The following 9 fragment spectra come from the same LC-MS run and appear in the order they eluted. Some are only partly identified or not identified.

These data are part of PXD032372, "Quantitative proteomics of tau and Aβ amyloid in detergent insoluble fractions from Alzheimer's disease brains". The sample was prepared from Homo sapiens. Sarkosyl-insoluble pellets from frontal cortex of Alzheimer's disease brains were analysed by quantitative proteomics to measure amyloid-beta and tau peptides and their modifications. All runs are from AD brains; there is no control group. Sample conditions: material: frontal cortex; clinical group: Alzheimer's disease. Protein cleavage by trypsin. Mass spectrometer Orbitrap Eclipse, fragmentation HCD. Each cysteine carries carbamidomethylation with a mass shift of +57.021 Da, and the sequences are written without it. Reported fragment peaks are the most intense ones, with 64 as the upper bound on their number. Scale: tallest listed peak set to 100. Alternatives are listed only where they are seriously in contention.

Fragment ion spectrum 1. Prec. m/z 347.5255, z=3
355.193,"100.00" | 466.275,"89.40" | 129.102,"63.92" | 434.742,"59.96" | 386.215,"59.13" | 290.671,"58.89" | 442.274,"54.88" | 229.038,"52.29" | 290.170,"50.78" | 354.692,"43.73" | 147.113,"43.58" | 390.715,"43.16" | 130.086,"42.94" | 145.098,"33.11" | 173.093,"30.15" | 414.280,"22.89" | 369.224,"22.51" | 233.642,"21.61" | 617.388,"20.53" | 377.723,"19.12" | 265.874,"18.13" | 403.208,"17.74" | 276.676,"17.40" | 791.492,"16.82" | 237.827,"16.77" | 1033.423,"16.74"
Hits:
* ATPPAHPPPR, probability 90%
Monoisotopic mass: 1039.5563 Da
Mass error: -1.6 ppm
Order not fixed by the main ion series: A1-T2, P4-H6, P8-R10
Ion assignments:
355.193,"100.00" (?) | 466.275,"89.40" (y(4)) | 129.102,"63.92" (?) | 434.742,"59.96" (y(8)++) | 386.215,"59.13" (y(7)++) | 290.671,"58.89" (?) | 442.274,"54.88" (?) | 229.038,"52.29" (?) | 290.170,"50.78" (?) | 354.692,"43.73" (?) | 147.113,"43.58" (?) | 390.715,"43.16" (?) | 130.086,"42.94" (?) | 145.098,"33.11" (a(2)) | 173.093,"30.15" (b(2)) | 414.280,"22.89" (?) | 369.224,"22.51" (y(3)) | 233.642,"21.61" (y(4)++) | 617.388,"20.53" (?) | 377.723,"19.12" (?) | 265.874,"18.13" (?) | 403.208,"17.74" (internal PPAH) | 276.676,"17.40" (?) | 791.492,"16.82" (?) | 237.827,"16.77" (?) | 1033.423,"16.74" (?)

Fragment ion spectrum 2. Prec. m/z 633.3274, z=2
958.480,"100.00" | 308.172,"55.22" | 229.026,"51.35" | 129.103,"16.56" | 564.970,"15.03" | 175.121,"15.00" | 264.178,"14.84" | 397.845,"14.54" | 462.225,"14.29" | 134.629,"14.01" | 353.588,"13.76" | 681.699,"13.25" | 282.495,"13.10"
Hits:
* LGHPALSQEEGK, probability 60%
Ion assignments:
958.480,"100.00" (y(9)) | 308.172,"55.22" (b(3)) | 229.026,"51.35" (?) | 129.103,"16.56" (y(1)-H2O) | 564.970,"15.03" (?) | 175.121,"15.00" (?) | 264.178,"14.84" (?) | 397.845,"14.54" (?) | 462.225,"14.29" (y(4)) | 134.629,"14.01" (?) | 353.588,"13.76" (?) | 681.699,"13.25" (?) | 282.495,"13.10" (?)

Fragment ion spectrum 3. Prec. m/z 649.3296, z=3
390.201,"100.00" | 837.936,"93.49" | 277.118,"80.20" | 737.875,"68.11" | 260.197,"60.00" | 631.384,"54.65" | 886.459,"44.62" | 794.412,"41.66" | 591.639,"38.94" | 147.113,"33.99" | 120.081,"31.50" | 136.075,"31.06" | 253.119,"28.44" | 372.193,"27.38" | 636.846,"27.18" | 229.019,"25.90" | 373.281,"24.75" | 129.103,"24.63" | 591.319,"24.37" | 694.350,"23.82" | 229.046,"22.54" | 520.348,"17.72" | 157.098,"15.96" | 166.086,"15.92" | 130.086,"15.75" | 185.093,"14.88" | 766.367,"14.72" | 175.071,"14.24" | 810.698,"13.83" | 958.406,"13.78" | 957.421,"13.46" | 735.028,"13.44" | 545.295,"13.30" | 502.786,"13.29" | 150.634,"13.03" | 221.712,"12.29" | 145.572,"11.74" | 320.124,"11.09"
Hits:
* SSPSLSDSYSHLSGRPIR, probability 90%
Monoisotopic mass: 1944.9654 Da
Mass error: +0.8 ppm
Order not fixed by the main ion series: S8-R18
Ion assignments:
390.201,"100.00" (?) | 837.936,"93.49" (y(15)++) | 277.118,"80.20" (?) | 737.875,"68.11" (y(13)++) | 260.197,"60.00" (?) | 631.384,"54.65" (?) | 886.459,"44.62" (y(16)++) | 794.412,"41.66" (y(14)++) | 591.639,"38.94" (?) | 147.113,"33.99" (?) | 120.081,"31.50" (?) | 136.075,"31.06" (immonium Y) | 253.119,"28.44" (?) | 372.193,"27.38" (?) | 636.846,"27.18" (y(11)++) | 229.019,"25.90" (?) | 373.281,"24.75" (?) | 129.103,"24.63" (?) | 591.319,"24.37" (?) | 694.350,"23.82" (y(12)++) | 229.046,"22.54" (?) | 520.348,"17.72" (?) | 157.098,"15.96" (?) | 166.086,"15.92" (?) | 130.086,"15.75" (?) | 185.093,"14.88" (?) | 766.367,"14.72" (?) | 175.071,"14.24" (b(2)) | 810.698,"13.83" (?) | 958.406,"13.78" (?) | 957.421,"13.46" (?) | 735.028,"13.44" (?) | 545.295,"13.30" (?) | 502.786,"13.29" (y(9)-H2O++) | 150.634,"13.03" (?) | 221.712,"12.29" (?) | 145.572,"11.74" (?) | 320.124,"11.09" (?)

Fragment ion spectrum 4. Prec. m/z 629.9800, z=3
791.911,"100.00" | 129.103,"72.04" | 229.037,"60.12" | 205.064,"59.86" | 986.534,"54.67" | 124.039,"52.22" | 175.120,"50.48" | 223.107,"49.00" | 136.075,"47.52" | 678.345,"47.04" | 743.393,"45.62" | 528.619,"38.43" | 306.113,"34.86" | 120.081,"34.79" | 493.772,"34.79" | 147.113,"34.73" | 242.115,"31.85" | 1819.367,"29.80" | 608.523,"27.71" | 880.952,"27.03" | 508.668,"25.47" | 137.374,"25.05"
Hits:
* GM(+15.99)TPGEAEIHFLENAKK, probability 90%
Monoisotopic mass: 1886.9196 Da
Mass error: -0.8 ppm
Order not fixed by the main ion series: G1-M2, G5-I9, H10-K16
Ion assignments:
791.911,"100.00" (y(14)++) | 129.103,"72.04" (y(1)-H2O) | 229.037,"60.12" (?) | 205.064,"59.86" (b(2)) | 986.534,"54.67" (y(8)) | 124.039,"52.22" (?) | 175.120,"50.48" (?) | 223.107,"49.00" (?) | 136.075,"47.52" (?) | 678.345,"47.04" (?) | 743.393,"45.62" (y(13)++) | 528.619,"38.43" (?) | 306.113,"34.86" (b(3)) | 120.081,"34.79" (immonium F) | 493.772,"34.79" (y(8)++) | 147.113,"34.73" (y(1)) | 242.115,"31.85" (b(3)-CH4SO) | 1819.367,"29.80" (?) | 608.523,"27.71" (?) | 880.952,"27.03" (?) | 508.668,"25.47" (?) | 137.374,"25.05" (?)

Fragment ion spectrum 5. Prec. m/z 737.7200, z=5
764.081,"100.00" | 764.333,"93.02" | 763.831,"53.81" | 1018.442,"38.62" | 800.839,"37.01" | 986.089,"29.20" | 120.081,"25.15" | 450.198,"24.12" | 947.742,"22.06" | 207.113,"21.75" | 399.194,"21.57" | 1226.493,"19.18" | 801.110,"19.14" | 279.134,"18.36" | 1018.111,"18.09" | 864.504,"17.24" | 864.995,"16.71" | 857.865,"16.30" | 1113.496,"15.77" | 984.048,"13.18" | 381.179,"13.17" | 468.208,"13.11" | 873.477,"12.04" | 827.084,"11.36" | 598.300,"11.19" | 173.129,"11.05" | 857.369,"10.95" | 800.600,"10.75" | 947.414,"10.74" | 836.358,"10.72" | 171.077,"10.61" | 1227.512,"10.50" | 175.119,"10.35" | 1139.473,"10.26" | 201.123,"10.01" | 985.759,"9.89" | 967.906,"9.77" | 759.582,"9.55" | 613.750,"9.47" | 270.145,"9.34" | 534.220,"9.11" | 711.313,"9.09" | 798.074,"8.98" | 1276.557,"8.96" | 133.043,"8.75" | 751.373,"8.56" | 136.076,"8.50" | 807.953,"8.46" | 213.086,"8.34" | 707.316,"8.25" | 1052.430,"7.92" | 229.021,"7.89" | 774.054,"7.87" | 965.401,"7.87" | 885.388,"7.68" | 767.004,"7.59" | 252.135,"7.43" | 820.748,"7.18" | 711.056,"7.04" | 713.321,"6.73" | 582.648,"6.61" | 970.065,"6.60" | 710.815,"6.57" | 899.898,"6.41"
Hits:
* (-17.03)-QSVTSFPDADAFHHQVHDDDLLSSSEEECKDR, probability 90%
Monoisotopic mass: 3683.5707 Da
Mass error: -1.9 ppm
Order not fixed by the main ion series: Q1-T4, S5-F6, A9-D10, A11-H13, H14-V16, H17-L22, E28-D31
Ion assignments:
764.081,"100.00" (?) | 764.333,"93.02" (?) | 763.831,"53.81" (?) | 1018.442,"38.62" (y(26)+++ 13C) | 800.839,"37.01" (?) | 986.089,"29.20" (y(25)+++ 13C) | 120.081,"25.15" (immonium F) | 450.198,"24.12" (?) | 947.742,"22.06" (y(24)+++ 13C) | 207.113,"21.75" (?) | 399.194,"21.57" (b(4)) | 1226.493,"19.18" (y(10)) | 801.110,"19.14" (?) | 279.134,"18.36" (?) | 1018.111,"18.09" (y(26)+++) | 864.504,"17.24" (?) | 864.995,"16.71" (?) | 857.865,"16.30" (?) | 1113.496,"15.77" (?) | 984.048,"13.18" (?) | 381.179,"13.17" (b(4)-H2O) | 468.208,"13.11" (b(5)-H2O) | 873.477,"12.04" (?) | 827.084,"11.36" (?) | 598.300,"11.19" (?) | 173.129,"11.05" (?) | 857.369,"10.95" (?) | 800.600,"10.75" (?) | 947.414,"10.74" (y(24)+++) | 836.358,"10.72" (y(6)) | 171.077,"10.61" (a(2)) | 1227.512,"10.50" (?) | 175.119,"10.35" (y(1)) | 1139.473,"10.26" (y(9)) | 201.123,"10.01" (?) | 985.759,"9.89" (y(25)+++) | 967.906,"9.77" (y(16)++) | 759.582,"9.55" (?) | 613.750,"9.47" (y(10)++) | 270.145,"9.34" (a(3)) | 534.220,"9.11" (?) | 711.313,"9.09" (?) | 798.074,"8.98" (?) | 1276.557,"8.96" (?) | 133.043,"8.75" (immonium C(cam)) | 751.373,"8.56" (?) | 136.076,"8.50" (?) | 807.953,"8.46" (?) | 213.086,"8.34" (?) | 707.316,"8.25" (y(5)) | 1052.430,"7.92" (y(8)) | 229.021,"7.89" (?) | 774.054,"7.87" (?) | 965.401,"7.87" (y(7)) | 885.388,"7.68" (y(22)+++) | 767.004,"7.59" (y(19)+++) | 252.135,"7.43" (?) | 820.748,"7.18" (?) | 711.056,"7.04" (?) | 713.321,"6.73" (b(7)-NH3) | 582.648,"6.61" (?) | 970.065,"6.60" (?) | 710.815,"6.57" (?) | 899.898,"6.41" (?)

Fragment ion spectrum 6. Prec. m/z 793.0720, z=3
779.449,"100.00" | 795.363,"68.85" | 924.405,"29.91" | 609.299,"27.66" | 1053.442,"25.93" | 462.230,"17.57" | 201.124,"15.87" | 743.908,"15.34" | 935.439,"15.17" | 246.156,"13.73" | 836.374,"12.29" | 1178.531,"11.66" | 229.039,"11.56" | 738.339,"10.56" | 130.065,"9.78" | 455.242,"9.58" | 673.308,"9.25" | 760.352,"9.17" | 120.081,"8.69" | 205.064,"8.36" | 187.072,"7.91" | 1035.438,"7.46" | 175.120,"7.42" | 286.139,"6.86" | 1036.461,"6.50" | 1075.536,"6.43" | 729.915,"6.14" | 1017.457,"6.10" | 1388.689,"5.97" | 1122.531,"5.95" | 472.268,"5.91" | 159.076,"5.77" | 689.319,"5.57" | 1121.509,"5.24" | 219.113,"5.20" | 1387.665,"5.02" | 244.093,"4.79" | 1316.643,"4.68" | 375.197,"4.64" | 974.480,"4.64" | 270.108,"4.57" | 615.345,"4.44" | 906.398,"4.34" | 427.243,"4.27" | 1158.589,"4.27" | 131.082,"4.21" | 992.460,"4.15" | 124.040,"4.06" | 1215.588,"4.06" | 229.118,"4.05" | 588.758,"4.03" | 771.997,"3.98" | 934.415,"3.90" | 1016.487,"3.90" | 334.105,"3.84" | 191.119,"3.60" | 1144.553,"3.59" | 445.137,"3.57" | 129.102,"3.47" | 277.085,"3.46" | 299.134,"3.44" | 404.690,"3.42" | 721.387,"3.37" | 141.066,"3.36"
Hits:
* SALSAASAFAIATAGANEGTPNKEK, probability 90%
Monoisotopic mass: 2376.1921 Da
Mass error: +0.9 ppm
Order not fixed by the main ion series: S1-A2, L3-A5, A6-I11, G15-A16, N17-T20, P21-K25
Ion assignments:
779.449,"100.00" (?) | 795.363,"68.85" (?) | 924.405,"29.91" (?) | 609.299,"27.66" (?) | 1053.442,"25.93" (?) | 462.230,"17.57" (?) | 201.124,"15.87" (?) | 743.908,"15.34" (?) | 935.439,"15.17" (?) | 246.156,"13.73" (?) | 836.374,"12.29" (?) | 1178.531,"11.66" (?) | 229.039,"11.56" (?) | 738.339,"10.56" (?) | 130.065,"9.78" (y(2)-NH3++) | 455.242,"9.58" (?) | 673.308,"9.25" (?) | 760.352,"9.17" (?) | 120.081,"8.69" (immonium F) | 205.064,"8.36" (?) | 187.072,"7.91" (?) | 1035.438,"7.46" (?) | 175.120,"7.42" (?) | 286.139,"6.86" (?) | 1036.461,"6.50" (?) | 1075.536,"6.43" (?) | 729.915,"6.14" (?) | 1017.457,"6.10" (?) | 1388.689,"5.97" (?) | 1122.531,"5.95" (?) | 472.268,"5.91" (?) | 159.076,"5.77" (b(2)) | 689.319,"5.57" (?) | 1121.509,"5.24" (?) | 219.113,"5.20" (?) | 1387.665,"5.02" (y(14)) | 244.093,"4.79" (?) | 1316.643,"4.68" (y(13)) | 375.197,"4.64" (?) | 974.480,"4.64" (y(20)++) | 270.108,"4.57" (?) | 615.345,"4.44" (y(5)) | 906.398,"4.34" (?) | 427.243,"4.27" (?) | 1158.589,"4.27" (?) | 131.082,"4.21" (a(2)) | 992.460,"4.15" (?) | 124.040,"4.06" (?) | 1215.588,"4.06" (y(12)) | 229.118,"4.05" (?) | 588.758,"4.03" (?) | 771.997,"3.98" (?) | 934.415,"3.90" (?) | 1016.487,"3.90" (y(9)) | 334.105,"3.84" (?) | 191.119,"3.60" (?) | 1144.553,"3.59" (y(11)) | 445.137,"3.57" (?) | 129.102,"3.47" (y(1)-H2O) | 277.085,"3.46" (?) | 299.134,"3.44" (?) | 404.690,"3.42" (?) | 721.387,"3.37" (?) | 141.066,"3.36" (b(2)-H2O)

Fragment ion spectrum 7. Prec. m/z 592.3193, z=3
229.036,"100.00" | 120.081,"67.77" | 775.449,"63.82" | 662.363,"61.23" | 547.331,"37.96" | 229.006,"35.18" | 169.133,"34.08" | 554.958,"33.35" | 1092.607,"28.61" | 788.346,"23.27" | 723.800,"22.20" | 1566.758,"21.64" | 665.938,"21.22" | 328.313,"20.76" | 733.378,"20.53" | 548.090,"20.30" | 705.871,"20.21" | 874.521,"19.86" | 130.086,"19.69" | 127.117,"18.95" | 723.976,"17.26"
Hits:
* IPVDEEAFVIDFKPR, probability 90%
Monoisotopic mass: 1773.9301 Da
Mass error: +3.3 ppm
Order not fixed by the main ion series: I1-V3, D4-E6, A7-F8, F12-R15
Ion assignments:
229.036,"100.00" (?) | 120.081,"67.77" (immonium F) | 775.449,"63.82" (y(6)) | 662.363,"61.23" (y(5)) | 547.331,"37.96" (y(4)) | 229.006,"35.18" (?) | 169.133,"34.08" (?) | 554.958,"33.35" (?) | 1092.607,"28.61" (y(9)) | 788.346,"23.27" (?) | 723.800,"22.20" (?) | 1566.758,"21.64" (?) | 665.938,"21.22" (?) | 328.313,"20.76" (?) | 733.378,"20.53" (y(12)++) | 548.090,"20.30" (?) | 705.871,"20.21" (?) | 874.521,"19.86" (y(7)) | 130.086,"19.69" (?) | 127.117,"18.95" (?) | 723.976,"17.26" (?)

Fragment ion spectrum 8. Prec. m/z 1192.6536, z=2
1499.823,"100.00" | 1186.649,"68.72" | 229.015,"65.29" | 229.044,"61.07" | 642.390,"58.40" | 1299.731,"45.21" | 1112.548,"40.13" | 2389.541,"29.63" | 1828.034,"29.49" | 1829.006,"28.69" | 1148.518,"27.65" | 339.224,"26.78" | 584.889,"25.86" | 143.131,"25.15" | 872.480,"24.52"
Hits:
* VSSIAVQTVAEISVQTEPVGTIR, probability 60%
Ion assignments:
1499.823,"100.00" (y(14)) | 1186.649,"68.72" (y(11)) | 229.015,"65.29" (?) | 229.044,"61.07" (?) | 642.390,"58.40" (y(6)) | 1299.731,"45.21" (y(12)) | 1112.548,"40.13" (?) | 2389.541,"29.63" (?) | 1828.034,"29.49" (?) | 1829.006,"28.69" (?) | 1148.518,"27.65" (?) | 339.224,"26.78" (?) | 584.889,"25.86" (?) | 143.131,"25.15" (?) | 872.480,"24.52" (y(8))

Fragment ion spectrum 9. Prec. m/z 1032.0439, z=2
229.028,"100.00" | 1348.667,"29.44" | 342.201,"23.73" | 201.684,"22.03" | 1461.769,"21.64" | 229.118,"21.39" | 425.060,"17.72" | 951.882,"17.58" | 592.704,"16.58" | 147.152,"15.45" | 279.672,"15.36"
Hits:
* DILLM(+15.99)LSDMDINAIAGTLK, probability 60%
Ion assignments:
229.028,"100.00" (?) | 1348.667,"29.44" (y(13)) | 342.201,"23.73" (b(3)) | 201.684,"22.03" (?) | 1461.769,"21.64" (y(14)) | 229.118,"21.39" (b(2)) | 425.060,"17.72" (?) | 951.882,"17.58" (?) | 592.704,"16.58" (?) | 147.152,"15.45" (?) | 279.672,"15.36" (?)